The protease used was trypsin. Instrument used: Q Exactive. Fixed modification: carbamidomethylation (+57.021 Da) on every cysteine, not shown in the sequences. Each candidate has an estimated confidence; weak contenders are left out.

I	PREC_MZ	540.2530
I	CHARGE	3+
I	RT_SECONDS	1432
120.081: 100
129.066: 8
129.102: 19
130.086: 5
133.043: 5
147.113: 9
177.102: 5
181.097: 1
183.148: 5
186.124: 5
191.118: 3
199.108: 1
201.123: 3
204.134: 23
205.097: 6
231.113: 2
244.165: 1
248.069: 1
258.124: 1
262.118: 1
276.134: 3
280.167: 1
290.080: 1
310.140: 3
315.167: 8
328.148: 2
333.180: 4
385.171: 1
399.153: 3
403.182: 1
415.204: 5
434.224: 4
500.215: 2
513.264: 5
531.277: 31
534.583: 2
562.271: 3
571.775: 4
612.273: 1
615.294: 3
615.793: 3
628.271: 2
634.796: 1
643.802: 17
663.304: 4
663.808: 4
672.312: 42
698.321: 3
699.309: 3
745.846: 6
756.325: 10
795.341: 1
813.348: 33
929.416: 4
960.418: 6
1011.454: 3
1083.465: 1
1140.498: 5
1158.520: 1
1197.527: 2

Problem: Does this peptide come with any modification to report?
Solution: No modifications to list.

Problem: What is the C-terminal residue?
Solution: K, that is, lysine.

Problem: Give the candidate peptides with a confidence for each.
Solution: GAFGGSGRPGEDPTEGK 0.99

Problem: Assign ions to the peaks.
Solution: F immonium (120.081), b2 (129.066), y1-H2O (129.102), y1-NH3 (130.086), y1 (147.113), internal-FG-CO (177.102), internal-PT-H2O (181.097), y2-H2O (186.124), internal-PT (199.108), y2 (204.134), internal-FG (205.097), b3-H2O (258.124), internal-FGG (262.118), b3 (276.134), internal-PTE-H2O (310.140), y3-H2O (315.167), internal-PTE (328.148), y3 (333.180), internal-PTEG (385.171), internal-PGED (399.153), y4 (434.224), y5-H2O (513.264), y5 (531.277), precursor-NH3^3 (534.583), y11^2 (571.775), y12^2 (615.294), y12^2+i (615.793), y14-H2O^2 (663.304), y14-H2O^2+i (663.808), y14^2 (672.312), b15-H2O^2 (699.309), y15^2 (745.846), y9 (929.416)

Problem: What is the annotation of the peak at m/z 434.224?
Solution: m/z 434.224 corresponds to y4, i.e. the last 4 residues (TEGK), charge 1+.

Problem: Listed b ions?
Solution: b2 and b3.

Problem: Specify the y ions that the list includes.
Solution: y1, y2, y3, y4, y5, y9, y11, y12, y14 and y15.

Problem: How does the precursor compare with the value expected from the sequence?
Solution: Expected m/z 540.2534; deviation -0.7 ppm.